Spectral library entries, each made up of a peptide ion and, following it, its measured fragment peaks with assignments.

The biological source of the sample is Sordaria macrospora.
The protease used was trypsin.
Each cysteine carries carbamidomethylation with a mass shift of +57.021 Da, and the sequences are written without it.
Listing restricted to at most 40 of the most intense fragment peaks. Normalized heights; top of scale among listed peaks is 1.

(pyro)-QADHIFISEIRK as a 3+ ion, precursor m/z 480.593
- 102.0527 [0.036]
- 110.0714 [0.034] = immonium H
- 120.0809 [0.356] = immonium F
- 129.1024 [0.035] = y1-H2O
- 147.1124 [0.030] = y1
- 175.1185 [0.029]
- 189.0868 [0.025] = internal SE-CO
- 208.6517 [0.021] = y3^2
- 217.0819 [0.041] = internal SE
- 233.1639 [0.052]
- 260.6306 [0.035]
- 264.1679 [0.028] = y4-H2O^2
- 286.1863 [0.020] = y2-NH3
- 288.2025 [0.099]
- 303.2119 [0.033] = y2
- 316.6903 [0.117] = y5^2
- 334.1622 [0.031]
- 407.1664 [0.110] = a4
- 416.2972 [0.324] = y3
- 417.2467 [0.048]
- 435.1613 [0.434] = b4
- 486.2682 [0.052] = internal SEIR
- 504.2756 [0.225]
- 520.2505 [0.261] = a5
- 527.3285 [0.031] = y4-H2O
- 545.3394 [0.271] = y4
- 548.2460 [0.819] = b5
- 614.3640 [0.082] = y5-H2O
- 615.3457 [0.037] = y5-NH3
- 617.3583 [0.022]
- 632.3716 [1.000] = y5
- 667.3172 [0.147] = a6
- 695.3142 [0.835] = b6
- 699.4080 [0.053]
- 745.4556 [0.132] = y6
- 780.3981 [0.034] = a7
- 808.3945 [0.092] = b7
- 877.4171 [0.034] = b8-H2O
- 892.5126 [0.025]
- 1421.7471 [0.029]
ID confidence: very high

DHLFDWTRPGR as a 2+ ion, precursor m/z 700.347
- 110.0699 [0.105] = immonium H
- 157.1076 [0.059] = y1-H2O
- 175.1185 [0.147] = y1
- 223.1552 [0.073] = internal HL-CO
- 225.0984 [0.073] = a2
- 235.0826 [0.064] = b2-H2O
- 235.1077 [0.400] = internal FD-CO
- 236.0661 [0.083]
- 251.1501 [0.137] = internal HL
- 253.0927 [1.000] = b2
- 263.1030 [0.193] = internal FD
- 329.1929 [0.357] = y3
- 348.1664 [0.076] = b3-H2O
- 366.1769 [0.593] = b3
- 386.7133 [0.081] = y6^2
- 392.1463 [0.081]
- 513.2455 [0.130] = b4
- 616.3221 [0.167]
- 628.2728 [0.349] = b5
- 642.8302 [0.920] = y10^2
- 691.3406 [0.056] = precursor-H2O^2
- 691.8352 [0.136] = precursor-NH3^2
- 755.3928 [0.144] = y6-NH3
- 772.4204 [0.568] = y6
- 870.4218 [0.108] = y7-NH3
- 878.4189 [0.097]
- 887.4471 [0.136] = y7
- 894.3737 [0.175]
- 974.4848 [0.108]
- 991.4928 [0.144]
- 1007.4661 [0.051]
- 1008.4615 [0.122]
- 1017.4883 [0.255] = y8-NH3
- 1034.5173 [0.255] = y8
- 1071.4983 [0.166] = b8
- 1087.5576 [0.106]
- 1130.5759 [0.266] = y9-NH3
- 1147.5873 [0.053]
- 1225.5583 [0.049]
- 1243.5928 [0.094]
ID confidence: very high

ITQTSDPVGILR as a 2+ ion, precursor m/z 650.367
- 101.0714 [0.144] = immonium Q
- 119.0817 [0.038]
- 142.1229 [0.049]
- 169.1339 [0.036]
- 175.1189 [0.057] = y1
- 185.0919 [0.026] = internal DP-CO
- 187.1437 [0.136] = a2
- 195.0759 [0.029]
- 196.6830 [0.037]
- 197.1287 [0.080] = b2-H2O
- 202.1187 [0.021] = internal TQ-CO
- 212.1023 [0.050] = internal TQ-H2O
- 213.0870 [0.034] = internal DP
- 215.1384 [0.083] = b2
- 230.1133 [0.155] = internal TQ
- 240.0984 [0.017]
- 288.2021 [0.081] = y2
- 301.8361 [0.018]
- 325.1859 [0.084] = b3-H2O
- 327.7184 [0.065] = y6^2
- 331.1608 [0.028] = internal TQT
- 397.1365 [0.017]
- 414.1604 [0.048]
- 415.1454 [0.015]
- 444.2447 [0.016] = b4
- 458.3086 [0.122] = y4
- 525.2904 [0.057]
- 534.2959 [0.165] = y10-H2O^2
- 557.3759 [0.035] = y5
- 584.8214 [0.036] = y11-H2O^2
- 654.4297 [1.000] = y6
- 769.4541 [0.129] = y7
- 856.4905 [0.350] = y8
- 939.5122 [0.037]
- 957.5341 [0.413] = y9
- 958.5150 [0.015]
- 1067.5876 [0.042] = y10-H2O
- 1068.5774 [0.074]
- 1085.5918 [0.139] = y10
- 1186.6345 [0.053] = y11
ID confidence: very high

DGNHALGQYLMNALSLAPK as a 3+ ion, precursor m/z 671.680
- 147.1124 [0.125] = y1
- 186.0872 [0.115] = internal GQ
- 196.5448 [0.127]
- 217.1353 [0.034]
- 226.1545 [0.088] = y2-H2O
- 244.1647 [0.464] = y2
- 246.0908 [0.056] = internal MN
- 272.1597 [0.035] = internal ALS
- 282.1824 [0.048] = internal LAP
- 315.2012 [0.215] = y3
- 317.1259 [0.056] = internal MNA
- 385.1879 [0.043]
- 424.1590 [0.044] = b4
- 481.2772 [0.054]
- 495.1957 [0.131] = b5
- 515.3167 [0.246] = y5
- 608.2766 [0.292] = b6
- 628.4006 [0.229] = y6
- 665.3002 [0.164] = b7
- 682.3218 [0.056]
- 684.3381 [0.035]
- 693.8190 [0.133]
- 699.4355 [0.235] = y7
- 793.3560 [0.873] = b8
- 796.4535 [0.041] = y8-NH3
- 810.3688 [0.035]
- 813.4784 [0.546] = y8
- 820.4909 [0.040]
- 891.5154 [0.055]
- 927.4969 [0.097] = y9-NH3
- 928.4347 [0.058]
- 929.4174 [0.059]
- 939.3979 [0.061] = b9-NH3
- 944.5214 [0.332] = y9
- 956.4188 [1.000] = b9
- 1042.5227 [0.039]
- 1057.5995 [0.036] = y10
- 1069.5079 [0.243] = b10
- 1204.6816 [0.037]
- 1615.0452 [0.038]
ID confidence: very high

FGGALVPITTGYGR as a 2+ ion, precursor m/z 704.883
- 120.0804 [0.046] = immonium F
- 175.1194 [0.013] = y1
- 186.0875 [0.019] = internal GGA
- 205.0979 [0.016] = b2
- 242.1497 [0.014] = internal GAL
- 262.1183 [0.064] = b3
- 271.1774 [0.025]
- 285.1556 [0.011]
- 288.1346 [0.019]
- 299.1714 [0.063] = internal GGAL
- 301.8000 [0.040]
- 305.1605 [0.049] = a4
- 333.1553 [0.101] = b4
- 370.2452 [0.023]
- 373.2239 [0.013]
- 387.2027 [0.075]
- 398.2381 [0.039]
- 401.2186 [0.063]
- 404.2285 [0.025]
- 418.2446 [0.110] = a5
- 432.2237 [0.027]
- 446.2398 [0.091] = b5
- 472.2954 [0.011]
- 500.2870 [0.048]
- 517.3140 [0.052] = a6
- 545.3073 [0.026] = b6
- 654.3248 [0.028] = y6
- 767.4038 [0.020] = y7
- 820.4311 [0.015]
- 846.4508 [0.014] = y8-H2O
- 847.4301 [0.013] = y8-NH3
- 864.4569 [1.000] = y8
- 963.5248 [0.145] = y9
- 1076.6115 [0.055] = y10
ID confidence: very high